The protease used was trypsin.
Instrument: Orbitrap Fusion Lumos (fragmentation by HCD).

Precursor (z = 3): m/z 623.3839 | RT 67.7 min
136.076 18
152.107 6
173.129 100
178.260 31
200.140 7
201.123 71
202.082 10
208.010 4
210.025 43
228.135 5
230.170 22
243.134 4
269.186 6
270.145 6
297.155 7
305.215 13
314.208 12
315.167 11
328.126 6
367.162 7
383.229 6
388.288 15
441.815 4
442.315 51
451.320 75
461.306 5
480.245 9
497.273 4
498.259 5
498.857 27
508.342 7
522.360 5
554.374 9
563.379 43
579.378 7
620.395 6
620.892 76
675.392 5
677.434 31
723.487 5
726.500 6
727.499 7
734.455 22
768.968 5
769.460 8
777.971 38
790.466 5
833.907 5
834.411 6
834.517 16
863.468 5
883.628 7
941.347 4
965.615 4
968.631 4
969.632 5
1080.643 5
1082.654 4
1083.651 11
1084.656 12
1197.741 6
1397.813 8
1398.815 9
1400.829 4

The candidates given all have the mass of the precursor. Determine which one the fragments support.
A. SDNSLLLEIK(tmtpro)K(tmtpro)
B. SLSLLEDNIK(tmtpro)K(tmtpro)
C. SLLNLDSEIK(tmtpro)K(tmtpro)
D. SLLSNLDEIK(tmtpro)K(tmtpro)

D (SLLSNLDEIK(tmtpro)K(tmtpro)).

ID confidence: 0.99
Labelled peaks: 173.129 -> a2 | 620.892 -> y5++ | 451.320 -> y1 | 201.123 -> b2 | 442.315 -> y2++ | 563.379 -> y4++ | 777.971 -> y8++ | 677.434 -> y6++ | 498.857 -> y3++ | 734.455 -> y7++ | 834.517 -> y9++ | 305.215 -> intact tag | 314.208 -> b3 | 315.167 -> int(LSN) | 202.082 -> int(SN) | 554.374 -> y4-H2O++ | 769.460 -> y8-NH3++ | 883.628 -> y2 | 200.140 -> int(NL-CO) | 297.155 -> int(LSN-H2O) | 383.229 -> b4-H2O | 228.135 -> int(NL) | 498.259 -> b5-NH3 | 790.466 -> int(DEIK(tmtpro)) | 768.968 -> y8-H2O++ | 243.134 -> int(EI) | 497.273 -> b5-H2O